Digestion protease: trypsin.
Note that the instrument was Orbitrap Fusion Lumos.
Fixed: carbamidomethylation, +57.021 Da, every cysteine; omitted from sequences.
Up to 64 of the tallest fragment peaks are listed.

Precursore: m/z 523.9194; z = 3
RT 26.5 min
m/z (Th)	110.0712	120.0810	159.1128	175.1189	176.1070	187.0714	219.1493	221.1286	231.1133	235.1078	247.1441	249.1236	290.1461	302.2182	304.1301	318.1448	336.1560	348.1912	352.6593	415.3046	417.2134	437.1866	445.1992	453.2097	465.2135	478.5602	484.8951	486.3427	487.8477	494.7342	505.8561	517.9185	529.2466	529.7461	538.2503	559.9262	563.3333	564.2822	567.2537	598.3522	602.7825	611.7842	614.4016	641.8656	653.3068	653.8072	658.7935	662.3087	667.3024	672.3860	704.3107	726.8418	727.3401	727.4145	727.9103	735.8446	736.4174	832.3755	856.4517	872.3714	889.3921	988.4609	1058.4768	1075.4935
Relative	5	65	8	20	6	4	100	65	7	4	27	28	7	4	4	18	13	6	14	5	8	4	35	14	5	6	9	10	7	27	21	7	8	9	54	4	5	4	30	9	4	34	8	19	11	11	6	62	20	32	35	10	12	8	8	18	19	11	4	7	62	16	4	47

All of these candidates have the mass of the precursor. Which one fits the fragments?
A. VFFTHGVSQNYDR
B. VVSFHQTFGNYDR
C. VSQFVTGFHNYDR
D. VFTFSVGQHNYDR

Option: D; peptide: VFTFSVGQHNYDR. Ion types: b and y; matched: 9 for A, 5 for B, 7 for C and 18 for D.

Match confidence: firm, 99%
Assigned peaks:
* 175.1189 = y(1)
* 290.1461 = y(2)
* 453.2097 = y(3)
* 567.2537 = y(4)
* 704.3107 = y(5)
* 352.6593 = y(5)++
* 832.3755 = y(6)
* 889.3921 = y(7)
* 445.1992 = y(7)++
* 988.4609 = y(8)
* 494.7342 = y(8)++
* 1075.4935 = y(9)
* 538.2503 = y(9)++
* 611.7842 = y(10)++
* 662.3087 = y(11)++
* 735.8446 = y(12)++
* 247.1441 = b(2)
* 348.1912 = b(3)
* 872.3714 = y(7)-NH3
* 529.2466 = y(9)-H2O++
* 602.7825 = y(10)-H2O++
* 653.3068 = y(11)-H2O++
* 726.8418 = y(12)-H2O++
* 564.2822 = b(5)-H2O
* 219.1493 = a(2)
* 517.9185 = precursor-H2O+++
* 221.1286 = internal FT-CO
* 231.1133 = internal FT-H2O
* 235.1078 = internal FS
* 249.1236 = internal FT
* 318.1448 = internal TFS-H2O
* 336.1560 = internal TFS
* 437.1866 = internal GQHN
* 110.0712 = imm. H
* 120.0810 = imm. F
* 529.7461 = y(9)-H2O++ isotope
* 653.8072 = y(11)-H2O++ isotope
* 727.3401 = y(12)-H2O++ isotope